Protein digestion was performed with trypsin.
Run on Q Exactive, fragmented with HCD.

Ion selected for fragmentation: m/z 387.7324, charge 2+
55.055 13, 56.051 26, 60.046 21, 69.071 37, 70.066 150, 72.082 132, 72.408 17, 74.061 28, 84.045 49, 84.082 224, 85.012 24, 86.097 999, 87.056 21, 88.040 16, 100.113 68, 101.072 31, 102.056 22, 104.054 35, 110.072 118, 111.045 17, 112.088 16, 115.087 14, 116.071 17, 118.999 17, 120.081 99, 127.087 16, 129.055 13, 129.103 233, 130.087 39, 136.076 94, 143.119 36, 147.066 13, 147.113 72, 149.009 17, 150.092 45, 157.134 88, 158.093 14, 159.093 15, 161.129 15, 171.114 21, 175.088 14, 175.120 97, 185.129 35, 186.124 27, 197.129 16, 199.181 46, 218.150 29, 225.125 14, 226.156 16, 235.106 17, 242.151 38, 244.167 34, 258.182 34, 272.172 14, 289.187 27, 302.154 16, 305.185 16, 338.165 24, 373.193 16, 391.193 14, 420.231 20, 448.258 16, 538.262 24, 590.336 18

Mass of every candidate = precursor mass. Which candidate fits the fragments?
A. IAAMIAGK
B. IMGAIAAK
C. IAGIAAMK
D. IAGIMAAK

Result: D, IAGIMAAK.

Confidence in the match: 99%
Matched peaks: 84.082 is immonium K-NH3 | 86.097 is immonium L/I | 104.054 is immonium M | 129.103 is y1-H2O | 130.087 is y1-NH3 | 147.113 is y1 | 157.134 is a2 | 185.129 is b2 | 218.150 is y2 | 242.151 is b3 | 289.187 is y3 | 302.154 is GIM internal | 373.193 is AGIM internal | 420.231 is y4 | 590.336 is y6